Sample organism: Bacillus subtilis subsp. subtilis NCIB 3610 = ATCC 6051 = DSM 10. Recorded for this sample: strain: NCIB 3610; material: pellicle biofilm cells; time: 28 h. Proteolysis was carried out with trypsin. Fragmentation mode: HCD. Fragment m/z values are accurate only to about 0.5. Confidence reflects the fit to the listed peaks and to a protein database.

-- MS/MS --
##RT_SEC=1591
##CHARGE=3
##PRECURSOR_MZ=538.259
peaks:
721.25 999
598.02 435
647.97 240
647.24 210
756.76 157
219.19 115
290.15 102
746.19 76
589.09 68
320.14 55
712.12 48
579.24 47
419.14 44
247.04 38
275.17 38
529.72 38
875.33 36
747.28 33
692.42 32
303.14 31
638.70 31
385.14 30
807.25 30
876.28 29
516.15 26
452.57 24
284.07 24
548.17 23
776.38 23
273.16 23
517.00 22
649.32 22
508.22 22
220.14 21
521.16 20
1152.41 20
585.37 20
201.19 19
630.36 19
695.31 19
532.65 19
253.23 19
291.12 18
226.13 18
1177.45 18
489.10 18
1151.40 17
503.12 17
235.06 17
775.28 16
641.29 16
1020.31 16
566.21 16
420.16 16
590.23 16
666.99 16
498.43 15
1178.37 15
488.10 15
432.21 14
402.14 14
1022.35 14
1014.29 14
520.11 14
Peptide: TAFVYREPTEEDR
Match probability: 99%
Mods: none | Bond coverage: 9 of 12 | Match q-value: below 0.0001 | Protein match: Flavohemoprotein (hmp, P49852) | Protein positions: 319-331 | Protein's organism: Bacillus subtilis | Observed mass: 1611.755 Da | Stretches of unproven order: V4-Y5, D12-R13
Peak annotations:
- 273.16: y(2)-17
- 290.15: y(2)
- 320.14: b(3)
- 516.15: y(8)^2
- 548.17: y(4)
- 598.02: y(9)^2 or b(10)^2
- 647.24: y(10)^2
- 649.32: y(5)
- 721.25: y(11)^2
- 746.19: y(6)
- 756.76: y(12)^2
- 875.33: y(7)